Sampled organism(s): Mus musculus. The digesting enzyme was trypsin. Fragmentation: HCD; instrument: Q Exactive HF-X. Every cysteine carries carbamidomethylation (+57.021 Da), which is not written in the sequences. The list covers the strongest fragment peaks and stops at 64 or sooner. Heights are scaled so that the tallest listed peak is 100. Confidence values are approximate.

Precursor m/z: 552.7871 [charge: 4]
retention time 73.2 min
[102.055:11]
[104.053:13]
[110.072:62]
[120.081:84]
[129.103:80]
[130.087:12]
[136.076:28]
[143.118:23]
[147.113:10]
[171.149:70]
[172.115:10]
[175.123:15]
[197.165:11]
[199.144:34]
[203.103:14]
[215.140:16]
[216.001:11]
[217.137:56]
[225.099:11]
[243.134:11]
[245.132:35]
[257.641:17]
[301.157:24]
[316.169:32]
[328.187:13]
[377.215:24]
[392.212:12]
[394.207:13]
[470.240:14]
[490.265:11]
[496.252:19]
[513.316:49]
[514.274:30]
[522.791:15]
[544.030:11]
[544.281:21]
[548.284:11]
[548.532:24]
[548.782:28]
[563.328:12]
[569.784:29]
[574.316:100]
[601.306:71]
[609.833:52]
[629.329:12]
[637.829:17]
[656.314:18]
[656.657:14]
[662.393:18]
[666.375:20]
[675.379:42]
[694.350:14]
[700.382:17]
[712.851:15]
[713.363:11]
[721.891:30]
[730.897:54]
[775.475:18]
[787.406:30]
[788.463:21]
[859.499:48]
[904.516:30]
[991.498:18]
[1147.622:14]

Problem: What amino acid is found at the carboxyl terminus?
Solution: Arginine, i.e. R.

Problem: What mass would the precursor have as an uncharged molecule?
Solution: Neutral mass: 2207.119 Da; formula: (m/z − 1.00728) × 4.

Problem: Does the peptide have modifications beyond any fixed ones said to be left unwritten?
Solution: Nope.

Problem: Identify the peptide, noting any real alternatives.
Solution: {"KLFQEHSSIFGFSVSHTTR": 0.99}

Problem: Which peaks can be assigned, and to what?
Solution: 377.215 is y(3), 514.274 is y(4), 257.641 is y(4)^2, 601.306 is y(5), 301.157 is y(5)^2, 787.406 is y(7), 394.207 is y(7)^2, 991.498 is y(9), 496.252 is y(9)^2, 569.784 is y(10)^2, 713.363 is y(13)^2, 656.314 is y(17)^3, 392.212 is b(6)^2, 637.829 is b(11)^2, 629.329 is b(5)-NH3, 470.240 is b(8)-H2O^2, 548.284 is precursor-H2O^4, 548.532 is precursor-NH3^4, 102.055 is immonium E, 110.072 is immonium H, 120.081 is immonium F, 548.782 is precursor-NH3^4 iso1
Likely co-fragmented peptide: MLAITANTLR, charge 2, m/z 552.32; its peaks: 245.132 is b(2), 316.169 is b(3), 675.379 is y(6), 788.463 is y(7), 859.499 is y(8)